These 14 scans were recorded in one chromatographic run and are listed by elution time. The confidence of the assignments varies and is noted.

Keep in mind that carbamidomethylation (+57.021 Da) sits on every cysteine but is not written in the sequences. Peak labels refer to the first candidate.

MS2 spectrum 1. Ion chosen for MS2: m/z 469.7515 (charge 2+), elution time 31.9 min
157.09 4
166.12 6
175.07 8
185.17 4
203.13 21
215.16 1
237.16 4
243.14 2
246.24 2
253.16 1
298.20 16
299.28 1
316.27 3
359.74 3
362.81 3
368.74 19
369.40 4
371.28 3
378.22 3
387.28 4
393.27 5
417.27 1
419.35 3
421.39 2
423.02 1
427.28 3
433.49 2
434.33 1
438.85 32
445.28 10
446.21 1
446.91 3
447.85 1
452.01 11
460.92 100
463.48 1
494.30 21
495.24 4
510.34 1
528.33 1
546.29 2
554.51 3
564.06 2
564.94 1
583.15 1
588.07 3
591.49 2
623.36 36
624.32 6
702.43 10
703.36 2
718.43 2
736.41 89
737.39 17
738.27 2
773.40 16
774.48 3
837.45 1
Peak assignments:
y1: 166.12
y2: 237.16
y3: 393.27
y4: 494.30
y5: 623.36
y6: 736.41
y6^2: 368.74
y7^2: 419.35
b2: 203.13
b3: 316.27
b4: 445.28
b6: 702.43
b7: 773.40
b2-H2O: 185.17
b3-H2O: 298.20
b4-H2O: 427.28
a2: 175.07
p-H2O^2: 460.92
b4 13C: 446.21
y4 13C: 495.24
y5 13C: 624.32
b6 13C: 703.36
y6 13C: 737.39
b7 13C: 774.48
Shortlist:
1. TTLETRAF (prob. 99%)
Calculated monoisotopic mass: 937.4869 Da | Precursor error: +1.7 ppm | Explained intensity: 79% | Protein: Carboxypeptidase N subunit 2 (CPN2, P22792) | Species: Homo sapiens

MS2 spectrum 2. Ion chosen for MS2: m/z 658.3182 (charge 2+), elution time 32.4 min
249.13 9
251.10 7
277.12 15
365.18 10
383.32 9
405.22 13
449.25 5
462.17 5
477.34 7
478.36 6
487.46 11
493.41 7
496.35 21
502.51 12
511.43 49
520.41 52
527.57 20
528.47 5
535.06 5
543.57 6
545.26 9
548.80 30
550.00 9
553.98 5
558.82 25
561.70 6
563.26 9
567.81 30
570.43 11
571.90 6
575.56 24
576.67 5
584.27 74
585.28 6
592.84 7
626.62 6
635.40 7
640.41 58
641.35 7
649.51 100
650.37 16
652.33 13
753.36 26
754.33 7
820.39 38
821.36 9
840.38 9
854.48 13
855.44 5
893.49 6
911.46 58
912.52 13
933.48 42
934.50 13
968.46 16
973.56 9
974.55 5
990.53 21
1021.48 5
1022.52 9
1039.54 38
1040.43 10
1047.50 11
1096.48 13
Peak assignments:
y4: 383.32
y5: 496.35
y6: 652.33
y7: 753.36
y8: 854.48
y9: 911.46
y10: 1039.54
y10^2: 520.41
b2: 277.12
b3: 405.22
b4: 462.17
b5: 563.26
b7: 820.39
b8: 933.48
b9: 990.53
b10: 1047.50
b11^2: 567.81
y2-H2O: 251.10
y4-H2O: 365.18
y6-NH3: 635.40
y9-H2O: 893.49
y10-H2O: 1021.48
y10-NH3: 1022.52
y10-H2O^2: 511.43
b5-H2O: 545.26
b9-NH3: 973.56
a2: 249.13
p-H2O^2: 649.51
y7 13C: 754.33
b7 13C: 821.36
y8 13C: 855.44
y9 13C: 912.52
b8 13C: 934.50
b9-NH3 13C: 974.55
y10 13C: 1040.43
Shortlist:
1. FEQGTTRIGGSY (prob. 99%)
Calculated monoisotopic mass: 1314.6204 Da | Precursor error: +1.1 ppm | Explained intensity: 63% | Protein: Ceruloplasmin (CP, P00450) | Species: Homo sapiens

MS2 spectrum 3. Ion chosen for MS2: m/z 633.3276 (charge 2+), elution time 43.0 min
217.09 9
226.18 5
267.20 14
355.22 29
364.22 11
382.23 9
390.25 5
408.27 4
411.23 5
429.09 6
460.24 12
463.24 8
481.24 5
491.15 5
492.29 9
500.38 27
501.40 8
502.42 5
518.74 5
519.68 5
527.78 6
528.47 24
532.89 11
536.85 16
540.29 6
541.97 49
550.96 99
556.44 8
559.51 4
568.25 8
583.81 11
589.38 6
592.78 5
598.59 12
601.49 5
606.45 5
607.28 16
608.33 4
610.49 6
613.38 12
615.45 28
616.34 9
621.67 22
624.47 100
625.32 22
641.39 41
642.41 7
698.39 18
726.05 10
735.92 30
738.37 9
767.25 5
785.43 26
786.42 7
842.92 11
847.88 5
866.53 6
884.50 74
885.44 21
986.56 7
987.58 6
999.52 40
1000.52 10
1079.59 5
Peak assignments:
y2: 267.20
y4: 481.24
y5: 568.25
y6: 625.32
y7: 738.37
y10: 1079.59
y10^2: 540.29
y11^2: 583.81
b6: 641.39
b7: 698.39
b8: 785.43
b9: 884.50
b10: 999.52
b11^2: 550.96
y3-H2O: 364.22
y4-H2O: 463.24
y6-H2O: 607.28
b3-H2O: 226.18
a6: 613.38
b4-H2O or y3: 382.23
a5 or b10^2: 500.38
p-H2O^2: 624.47
y6-H2O 13C: 608.33
b6 13C: 642.41
b8 13C: 786.42
b9 13C: 885.44
b10 13C: 1000.52
Shortlist:
1. VSGRQIGSVDTF (prob. 99%)
Calculated monoisotopic mass: 1264.6412 Da | Precursor error: -0.4 ppm | Explained intensity: 60% | Protein: Sialidase-1 (NEU1, Q99519) | Species: Homo sapiens

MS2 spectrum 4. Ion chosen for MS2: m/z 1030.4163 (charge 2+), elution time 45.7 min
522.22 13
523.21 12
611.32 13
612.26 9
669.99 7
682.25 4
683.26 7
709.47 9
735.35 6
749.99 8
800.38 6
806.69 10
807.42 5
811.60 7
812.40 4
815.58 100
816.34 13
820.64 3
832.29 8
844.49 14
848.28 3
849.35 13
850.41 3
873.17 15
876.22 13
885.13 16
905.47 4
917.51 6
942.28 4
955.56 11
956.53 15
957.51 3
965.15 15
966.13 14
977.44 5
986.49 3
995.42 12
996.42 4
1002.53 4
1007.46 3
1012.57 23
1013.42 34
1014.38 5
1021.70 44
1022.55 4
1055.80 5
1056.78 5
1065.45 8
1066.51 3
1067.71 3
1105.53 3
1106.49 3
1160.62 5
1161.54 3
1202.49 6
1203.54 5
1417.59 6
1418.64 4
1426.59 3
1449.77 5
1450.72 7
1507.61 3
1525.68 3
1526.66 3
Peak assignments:
y7: 905.47
y8: 1065.45
y9: 1202.49
y11: 1417.59
y11^2: 709.47
y13^2: 815.58
y14^2: 873.17
b8: 995.42
b11: 1426.59
b12: 1525.68
b14^2: 885.13
b15^2: 965.15
b8-H2O: 977.44
b12-H2O: 1507.61
p-H2O^2: 1021.70
b8 13C: 996.42
y8 13C: 1066.51
y9 13C: 1203.54
y11 13C: 1418.64
b12 13C: 1526.66
Shortlist:
1. EWDPDSQHCRDVNECL (prob. 99%)
Calculated monoisotopic mass: 2058.8160 Da | Precursor error: +1.0 ppm | Explained intensity: 43% | Protein: EGF-containing fibulin-like extracellular matrix protein 2 (EFEMP2, O95967) | Species: Homo sapiens

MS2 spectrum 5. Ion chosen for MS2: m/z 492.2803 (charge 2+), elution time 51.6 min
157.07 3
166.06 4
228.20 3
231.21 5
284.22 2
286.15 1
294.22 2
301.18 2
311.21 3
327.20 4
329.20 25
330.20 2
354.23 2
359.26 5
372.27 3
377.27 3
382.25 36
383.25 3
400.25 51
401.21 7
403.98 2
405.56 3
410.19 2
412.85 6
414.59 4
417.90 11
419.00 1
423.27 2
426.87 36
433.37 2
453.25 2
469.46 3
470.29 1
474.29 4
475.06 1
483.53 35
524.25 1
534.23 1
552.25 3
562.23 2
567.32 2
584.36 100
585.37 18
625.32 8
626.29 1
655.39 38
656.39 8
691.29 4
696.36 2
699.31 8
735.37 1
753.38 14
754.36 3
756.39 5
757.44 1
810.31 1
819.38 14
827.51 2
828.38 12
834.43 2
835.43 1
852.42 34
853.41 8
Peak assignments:
y2: 231.21
y3: 359.26
y5: 584.36
y6: 655.39
y7: 756.39
y8: 827.51
b2: 157.07
b3: 228.20
b4: 329.20
b5: 400.25
b7: 625.32
b8: 753.38
b9: 852.42
b4-H2O: 311.21
b5-H2O: 382.25
b9-H2O: 834.43
a5: 372.27
p-H2O^2: 483.53
b5-H2O 13C: 383.25
b5 13C: 401.21
y5 13C: 585.37
b7 13C: 626.29
y6 13C: 656.39
b8 13C: 754.36
y7 13C: 757.44
b9 13C: 853.41
Shortlist:
1. GVATAPQQVL (prob. 99%)
Calculated monoisotopic mass: 982.5447 Da | Precursor error: +1.3 ppm | Explained intensity: 73% | Protein: Lysosomal alpha-glucosidase (GAA, P10253) | Species: Homo sapiens

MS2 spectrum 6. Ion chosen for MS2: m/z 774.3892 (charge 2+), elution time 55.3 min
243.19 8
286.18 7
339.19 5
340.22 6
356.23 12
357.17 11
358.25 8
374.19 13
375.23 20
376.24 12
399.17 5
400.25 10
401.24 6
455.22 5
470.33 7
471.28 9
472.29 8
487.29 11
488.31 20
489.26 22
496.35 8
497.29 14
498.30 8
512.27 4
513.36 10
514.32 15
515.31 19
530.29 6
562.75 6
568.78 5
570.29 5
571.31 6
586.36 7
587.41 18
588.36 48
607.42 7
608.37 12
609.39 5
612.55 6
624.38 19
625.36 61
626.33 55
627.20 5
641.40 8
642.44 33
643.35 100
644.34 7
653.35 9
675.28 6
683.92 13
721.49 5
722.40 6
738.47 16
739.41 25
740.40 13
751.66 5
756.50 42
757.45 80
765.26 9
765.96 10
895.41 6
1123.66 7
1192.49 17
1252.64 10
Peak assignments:
y7: 895.41
y10: 1192.49
b2: 243.19
b3: 356.23
b6: 653.35
b10: 1123.66
b11: 1252.64
b12^2: 683.92
b3-NH3: 339.19
a7: 739.41
p-H2O^2: 765.26
Shortlist:
1. KNIPTVNENLENY (prob. 90%)
Calculated monoisotopic mass: 1546.7627 Da | Precursor error: +0.7 ppm | Explained intensity: 12% | Protein: Lumican (LUM, P51884) | Species: Homo sapiens

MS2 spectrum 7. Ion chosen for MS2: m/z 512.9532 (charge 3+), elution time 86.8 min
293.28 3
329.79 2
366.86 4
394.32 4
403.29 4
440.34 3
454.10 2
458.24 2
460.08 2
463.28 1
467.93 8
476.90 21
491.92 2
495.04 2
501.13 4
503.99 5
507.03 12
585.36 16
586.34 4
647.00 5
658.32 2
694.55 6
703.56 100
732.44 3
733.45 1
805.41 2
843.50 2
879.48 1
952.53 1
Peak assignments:
y5: 585.36
y5^2: 293.28
y6: 732.44
y6^2: 366.86
y7: 879.48
y7^2: 440.34
b6: 658.32
b7: 805.41
b7^2: 403.29
b8: 952.53
b8^2: 476.90
b11^2: 647.00
b12^2: 703.56
b7-H2O^2: 394.32
b8-H2O^2: 467.93
b12-H2O^2: 694.55
p-H2O^3: 507.03
y5 13C: 586.34
y6 13C: 733.45
Shortlist:
1. TRTTPTFFPKDIL (prob. 99%)
Calculated monoisotopic mass: 1535.8348 Da | Precursor error: +1.9 ppm | Explained intensity: 90% | Protein: Lysosomal alpha-glucosidase (GAA, P10253) | Species: Homo sapiens

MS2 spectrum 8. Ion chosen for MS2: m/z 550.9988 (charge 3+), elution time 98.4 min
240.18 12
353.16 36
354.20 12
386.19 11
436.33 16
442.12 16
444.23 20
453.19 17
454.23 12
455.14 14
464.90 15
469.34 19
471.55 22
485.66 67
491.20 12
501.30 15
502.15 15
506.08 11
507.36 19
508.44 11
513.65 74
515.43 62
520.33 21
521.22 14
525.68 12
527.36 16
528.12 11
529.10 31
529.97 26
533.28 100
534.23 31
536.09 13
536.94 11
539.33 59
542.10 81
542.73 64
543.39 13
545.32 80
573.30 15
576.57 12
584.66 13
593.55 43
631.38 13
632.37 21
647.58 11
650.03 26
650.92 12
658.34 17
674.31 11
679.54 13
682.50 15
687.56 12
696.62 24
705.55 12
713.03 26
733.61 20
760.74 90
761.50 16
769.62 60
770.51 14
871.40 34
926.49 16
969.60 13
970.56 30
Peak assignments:
y4: 444.23
y5: 573.30
y9^2: 529.10
y10^2: 593.55
y11^2: 650.03
b2: 240.18
b3: 353.16
b12^2: 696.62
b13^2: 760.74
y8^2 or b12^3: 464.90
p-H2O^3: 545.32
b3 13C: 354.20
Shortlist:
1. (pyro)-QQLIKENLKEIAKL (prob. 99%)
Calculated monoisotopic mass: 1649.9716 Da | Precursor error: +1.8 ppm | Explained intensity: 24% | Protein: Methylmalonate-semialdehyde/malonate-semialdehyde dehydrogenase [acylating], mitochondrial (ALDH6A1, Q02252) | Species: Homo sapiens

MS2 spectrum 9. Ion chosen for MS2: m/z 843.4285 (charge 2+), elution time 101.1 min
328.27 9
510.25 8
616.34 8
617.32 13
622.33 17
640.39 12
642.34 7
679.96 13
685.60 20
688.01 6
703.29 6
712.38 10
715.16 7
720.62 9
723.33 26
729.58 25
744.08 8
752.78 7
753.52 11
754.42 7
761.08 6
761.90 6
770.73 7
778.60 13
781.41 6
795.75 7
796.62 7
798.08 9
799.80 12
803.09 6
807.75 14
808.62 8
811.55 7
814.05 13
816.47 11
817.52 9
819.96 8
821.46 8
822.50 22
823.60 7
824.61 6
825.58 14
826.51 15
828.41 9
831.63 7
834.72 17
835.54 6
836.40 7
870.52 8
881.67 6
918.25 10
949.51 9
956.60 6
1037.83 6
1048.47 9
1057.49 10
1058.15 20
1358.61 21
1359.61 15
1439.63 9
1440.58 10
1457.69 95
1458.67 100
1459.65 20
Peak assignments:
y3: 328.27
y8: 870.52
b6: 703.29
b7: 816.47
b12: 1358.61
b12^2: 679.96
b13: 1457.69
b13^2: 729.58
b13-H2O: 1439.63
b13-NH3: 1440.58
p-H2O^2: 834.72
b12 13C: 1359.61
b13 13C: 1458.67
Shortlist:
1. ELTEDDIKEDGIVPL (prob. 90%)
Calculated monoisotopic mass: 1684.8407 Da | Precursor error: +1.0 ppm | Explained intensity: 40% | Protein: Thioredoxin-like protein 1 (TXNL1, O43396) | Species: Homo sapiens

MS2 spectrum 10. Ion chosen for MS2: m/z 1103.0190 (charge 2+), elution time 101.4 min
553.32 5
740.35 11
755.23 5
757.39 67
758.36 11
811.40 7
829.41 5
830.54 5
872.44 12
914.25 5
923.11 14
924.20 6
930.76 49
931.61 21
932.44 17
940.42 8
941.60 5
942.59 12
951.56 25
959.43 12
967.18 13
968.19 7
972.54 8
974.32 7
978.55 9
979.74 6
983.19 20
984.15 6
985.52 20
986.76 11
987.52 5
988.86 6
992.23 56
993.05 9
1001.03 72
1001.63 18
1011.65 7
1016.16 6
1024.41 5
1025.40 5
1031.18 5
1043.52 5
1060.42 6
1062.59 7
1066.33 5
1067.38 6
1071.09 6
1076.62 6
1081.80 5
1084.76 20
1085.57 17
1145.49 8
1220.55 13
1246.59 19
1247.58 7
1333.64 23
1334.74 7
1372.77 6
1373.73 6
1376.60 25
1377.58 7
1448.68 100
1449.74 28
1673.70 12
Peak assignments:
y7: 757.39
y8: 872.44
y9: 959.43
y10: 1060.42
y11: 1220.55
y12: 1376.60
b8: 829.41
b9: 985.52
b10: 1145.49
b11: 1246.59
b12: 1333.64
b13: 1448.68
b15: 1673.70
b17^2: 923.11
b18^2: 951.56
b19^2: 1001.03
y7-NH3: 740.35
y10-NH3: 1043.52
b8-H2O: 811.40
y7 13C: 758.36
b11 13C: 1247.58
b12 13C: 1334.74
y12 13C: 1377.58
b13 13C: 1449.74
Shortlist:
1. DLIGESTIRCTSDPQGNGVW (prob. 99%)
Calculated monoisotopic mass: 2204.0168 Da | Precursor error: +3.0 ppm | Explained intensity: 55% | Protein: Complement receptor type 1 (CR1, P17927) | Species: Homo sapiens

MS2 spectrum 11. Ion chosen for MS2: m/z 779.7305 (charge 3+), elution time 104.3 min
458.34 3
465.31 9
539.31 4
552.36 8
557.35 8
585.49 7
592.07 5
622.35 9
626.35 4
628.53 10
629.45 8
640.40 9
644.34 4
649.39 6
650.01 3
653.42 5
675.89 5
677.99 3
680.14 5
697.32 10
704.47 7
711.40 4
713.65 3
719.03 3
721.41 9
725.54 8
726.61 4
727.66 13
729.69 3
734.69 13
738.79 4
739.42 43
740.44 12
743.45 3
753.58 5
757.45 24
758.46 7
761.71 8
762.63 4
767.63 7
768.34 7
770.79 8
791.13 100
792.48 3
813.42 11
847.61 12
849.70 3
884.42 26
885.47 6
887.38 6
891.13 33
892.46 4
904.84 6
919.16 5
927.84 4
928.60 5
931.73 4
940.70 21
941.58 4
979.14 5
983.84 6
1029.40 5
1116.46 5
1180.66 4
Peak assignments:
y4: 465.31
y5: 552.36
y6: 653.42
y7: 813.42
y8: 884.42
y12^2: 677.99
y14^2: 791.13
y15^2: 847.61
y16^2: 891.13
y17^2: 940.70
b5: 458.34
b6: 557.35
b7: 644.34
b8: 757.45
b14^2: 727.66
b6-H2O: 539.31
b7-H2O: 626.35
b8-H2O: 739.42
b8-H2O 13C: 740.44
b8 13C: 758.46
y8 13C: 885.47
Shortlist:
1. ALTTAVSIPEQDNIACTSPHVL (prob. 90%)
Calculated monoisotopic mass: 2336.1682 Da | Precursor error: +0.6 ppm | Explained intensity: 60% | Protein: Immunoglobulin superfamily containing leucine-rich repeat protein (ISLR, O14498) | Species: Homo sapiens

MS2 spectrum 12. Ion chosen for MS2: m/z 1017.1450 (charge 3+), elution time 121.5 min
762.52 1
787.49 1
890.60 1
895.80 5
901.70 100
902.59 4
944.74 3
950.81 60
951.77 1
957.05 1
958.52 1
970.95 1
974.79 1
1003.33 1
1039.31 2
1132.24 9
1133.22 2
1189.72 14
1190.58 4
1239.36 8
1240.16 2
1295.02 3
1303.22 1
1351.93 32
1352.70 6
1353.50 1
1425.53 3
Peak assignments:
y19^2: 1132.24
y20^2: 1189.72
y21^2: 1239.36
y23^2: 1351.93
y23^3: 901.70
y24^2: 1425.53
y24^3: 950.81
Shortlist:
1. VTFPQVDGQWEELSGLDEEQHSVRTY (prob. 90%)
Calculated monoisotopic mass: 3048.4101 Da | Precursor error: +1.0 ppm | Explained intensity: 84% | Protein: Ephrin type-B receptor 4 (EPHB4, P54760) | Species: Homo sapiens

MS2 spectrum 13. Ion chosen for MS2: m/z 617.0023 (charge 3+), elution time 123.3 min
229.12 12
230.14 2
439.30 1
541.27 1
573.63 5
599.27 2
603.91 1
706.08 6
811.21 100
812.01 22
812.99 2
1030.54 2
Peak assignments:
y2: 229.12
y4: 439.30
b12^2: 706.08
b14^2: 811.21
b15^3: 573.63
Shortlist:
1. YPKFNDKLAEGFPLPL (prob. 60%)

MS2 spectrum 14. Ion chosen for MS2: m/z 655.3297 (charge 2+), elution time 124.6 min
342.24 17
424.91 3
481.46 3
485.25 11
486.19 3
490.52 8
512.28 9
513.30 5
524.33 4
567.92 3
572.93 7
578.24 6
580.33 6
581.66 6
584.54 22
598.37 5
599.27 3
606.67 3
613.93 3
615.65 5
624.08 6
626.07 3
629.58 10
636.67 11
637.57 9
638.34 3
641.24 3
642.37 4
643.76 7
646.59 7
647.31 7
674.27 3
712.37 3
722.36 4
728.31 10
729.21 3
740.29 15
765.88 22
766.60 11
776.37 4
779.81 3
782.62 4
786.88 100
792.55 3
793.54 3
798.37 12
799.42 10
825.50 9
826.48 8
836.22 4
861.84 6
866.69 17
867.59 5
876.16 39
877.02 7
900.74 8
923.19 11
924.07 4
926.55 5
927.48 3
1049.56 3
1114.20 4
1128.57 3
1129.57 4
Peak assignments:
y4: 485.25
y5: 598.37
y7: 798.37
b3: 342.24
b5: 512.28
b7: 712.37
b8: 825.50
b9: 926.55
b11: 1128.57
y5-H2O: 580.33
y4 13C: 486.19
b9 13C: 927.48
Shortlist:
1. EVIGIEALTSDY (prob. 90%)
Calculated monoisotopic mass: 1308.6449 Da | Precursor error: -0.1 ppm | Explained intensity: 15% | Protein: Dipeptidyl peptidase 4 (DPP4, P27487) | Species: Homo sapiens

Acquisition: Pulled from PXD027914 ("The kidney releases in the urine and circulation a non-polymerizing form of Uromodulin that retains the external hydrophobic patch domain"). The sample was prepared from Homo sapiens. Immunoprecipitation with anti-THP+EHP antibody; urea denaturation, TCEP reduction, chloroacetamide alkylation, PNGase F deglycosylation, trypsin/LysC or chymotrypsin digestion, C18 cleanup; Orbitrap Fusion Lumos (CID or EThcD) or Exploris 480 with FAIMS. The protease used was chymotrypsin. For these spectra the fragmentation method was CID. MS2 resolution: low (0.5 m/z tolerance).